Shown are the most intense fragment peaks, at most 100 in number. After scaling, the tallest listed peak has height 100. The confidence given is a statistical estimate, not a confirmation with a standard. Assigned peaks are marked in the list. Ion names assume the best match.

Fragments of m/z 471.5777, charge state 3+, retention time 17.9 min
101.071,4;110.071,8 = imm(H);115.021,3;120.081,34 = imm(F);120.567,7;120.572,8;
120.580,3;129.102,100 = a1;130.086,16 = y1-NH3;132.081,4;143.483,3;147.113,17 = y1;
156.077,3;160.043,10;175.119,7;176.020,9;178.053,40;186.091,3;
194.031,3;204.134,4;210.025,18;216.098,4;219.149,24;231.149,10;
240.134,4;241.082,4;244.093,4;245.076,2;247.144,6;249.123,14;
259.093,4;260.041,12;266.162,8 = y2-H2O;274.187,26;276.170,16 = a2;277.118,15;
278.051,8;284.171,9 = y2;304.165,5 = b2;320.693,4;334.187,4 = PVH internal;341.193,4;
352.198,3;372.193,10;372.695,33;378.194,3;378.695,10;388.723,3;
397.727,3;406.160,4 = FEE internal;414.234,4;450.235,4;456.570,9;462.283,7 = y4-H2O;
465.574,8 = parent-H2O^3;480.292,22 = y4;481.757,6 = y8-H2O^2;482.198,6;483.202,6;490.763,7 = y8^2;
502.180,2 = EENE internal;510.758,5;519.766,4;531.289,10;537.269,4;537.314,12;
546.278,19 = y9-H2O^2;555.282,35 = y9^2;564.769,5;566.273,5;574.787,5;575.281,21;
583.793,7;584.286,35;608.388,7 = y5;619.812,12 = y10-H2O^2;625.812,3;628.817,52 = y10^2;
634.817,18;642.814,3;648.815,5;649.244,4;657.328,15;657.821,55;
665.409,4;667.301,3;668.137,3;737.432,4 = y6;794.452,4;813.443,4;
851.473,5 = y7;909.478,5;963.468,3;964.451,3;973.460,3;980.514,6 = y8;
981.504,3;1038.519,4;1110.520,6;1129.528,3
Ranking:
1. (+57.02)-VFEENEKPVHK [more likely than not, 65%]
2. VFE(+57.02)ENEKPVHK [less likely, 10%]
3. anything else [less likely, 25%]
These differ only in where the modification sits.

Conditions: Sample: Caenorhabditis elegans. Sample conditions: treatment: BS3 cross-linking; dose: 0.5 mM BS3; extract: in-gel trypsin digest of cross-linked bands. Enzyme: trypsin. Spectra were acquired on Orbitrap Ascend.